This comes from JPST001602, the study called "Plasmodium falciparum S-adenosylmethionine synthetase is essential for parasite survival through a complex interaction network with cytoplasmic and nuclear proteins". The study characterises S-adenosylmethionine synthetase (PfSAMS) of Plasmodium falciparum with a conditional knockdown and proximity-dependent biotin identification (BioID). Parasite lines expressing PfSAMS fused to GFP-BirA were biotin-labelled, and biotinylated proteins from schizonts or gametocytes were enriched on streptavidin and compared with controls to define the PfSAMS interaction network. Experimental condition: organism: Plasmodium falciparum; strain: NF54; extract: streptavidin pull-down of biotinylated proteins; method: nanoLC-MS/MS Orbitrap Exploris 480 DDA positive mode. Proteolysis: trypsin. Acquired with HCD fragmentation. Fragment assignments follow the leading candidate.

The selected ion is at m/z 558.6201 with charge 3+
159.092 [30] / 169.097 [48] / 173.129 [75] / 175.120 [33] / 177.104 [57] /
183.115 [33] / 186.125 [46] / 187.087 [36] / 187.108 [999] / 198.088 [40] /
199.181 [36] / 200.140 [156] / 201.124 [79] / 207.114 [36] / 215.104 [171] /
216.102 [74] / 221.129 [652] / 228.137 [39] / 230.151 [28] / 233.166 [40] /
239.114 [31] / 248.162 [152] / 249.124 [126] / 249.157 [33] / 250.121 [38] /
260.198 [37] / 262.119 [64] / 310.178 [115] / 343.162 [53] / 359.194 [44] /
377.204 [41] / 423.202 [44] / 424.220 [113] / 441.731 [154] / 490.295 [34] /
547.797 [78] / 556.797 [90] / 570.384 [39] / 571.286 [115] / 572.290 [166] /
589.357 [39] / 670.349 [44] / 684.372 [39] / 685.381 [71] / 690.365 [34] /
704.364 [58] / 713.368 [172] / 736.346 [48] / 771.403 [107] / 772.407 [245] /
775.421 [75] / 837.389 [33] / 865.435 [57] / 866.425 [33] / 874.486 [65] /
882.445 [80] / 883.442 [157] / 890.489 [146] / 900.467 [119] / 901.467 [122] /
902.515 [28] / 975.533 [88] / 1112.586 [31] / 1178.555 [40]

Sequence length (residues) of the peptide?
The peptide has 15 residues.

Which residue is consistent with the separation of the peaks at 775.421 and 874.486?
Gap: 99.065 | Match: valine (V) | Residue mass: 99.068

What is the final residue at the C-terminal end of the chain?
Lysine [K].

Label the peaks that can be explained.
y2 +TK 248.162, y3 +E 377.204, y4 +L 490.295, y5 +V 589.357, y7 +AD 775.421, y8 +V 874.486, y9 +T 975.533, y10 +H 1112.586, y10^2 556.797, y13^2 +SPE 713.368, b2 +TF 249.124, y2-H2O 230.151, y3-H2O 359.194, y10-H2O^2 547.797, y13-H2O^2 704.364, a2 221.129

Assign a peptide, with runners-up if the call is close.
TFSPEHTVADVLETK
How sure: 99%
Alternatives: -

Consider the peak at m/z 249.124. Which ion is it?
Ion b2 is the peak at m/z 249.124: the first 2 residues (TF), charge 1+.

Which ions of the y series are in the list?
y2, y3, y4, y5, y7, y8, y9, y10 and y13.